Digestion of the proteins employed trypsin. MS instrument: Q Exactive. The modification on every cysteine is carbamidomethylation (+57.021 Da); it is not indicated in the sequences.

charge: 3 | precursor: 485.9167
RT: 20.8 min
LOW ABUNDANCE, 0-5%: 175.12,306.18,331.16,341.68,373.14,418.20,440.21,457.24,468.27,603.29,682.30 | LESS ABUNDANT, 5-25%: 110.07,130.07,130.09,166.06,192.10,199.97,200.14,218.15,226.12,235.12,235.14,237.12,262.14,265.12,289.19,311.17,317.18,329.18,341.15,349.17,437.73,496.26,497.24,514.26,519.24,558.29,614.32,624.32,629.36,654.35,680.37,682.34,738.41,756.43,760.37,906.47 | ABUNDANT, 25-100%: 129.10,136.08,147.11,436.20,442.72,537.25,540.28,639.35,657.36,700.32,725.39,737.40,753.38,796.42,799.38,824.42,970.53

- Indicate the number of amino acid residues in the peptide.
  Length: 14 residues.

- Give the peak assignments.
  147.11 = y1, 262.14 = y2, 349.17 = y3, 436.20 = y4, 537.25 = y5, 700.32 = y6, 799.38 = y7, 200.14 = b2, 329.18 = b3, 457.24 = b5, 558.29 = b6, 657.36 = b7, 756.43 = b8, 129.10 = y1-H2O, 130.09 = y1-NH3, 331.16 = y3-H2O, 418.20 = y4-H2O, 519.24 = y5-H2O, 311.17 = b3-H2O, 192.10 = b4-NH3++, 440.21 = b5-NH3, 540.28 = b6-H2O, 639.35 = b7-H2O, 738.41 = b8-H2O, 629.36 = a7, 237.12 = int YT-CO, 265.12 = int YT, 136.08 = imm. Y

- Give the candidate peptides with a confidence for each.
  AKEAGTVVYTSSDK
Probability: 99%

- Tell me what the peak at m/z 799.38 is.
  m/z 799.38 is due to y7, that is, the last 7 residues (VYTSSDK), charge 1+.

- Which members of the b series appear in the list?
  b2, b3, b5, b6, b7 and b8.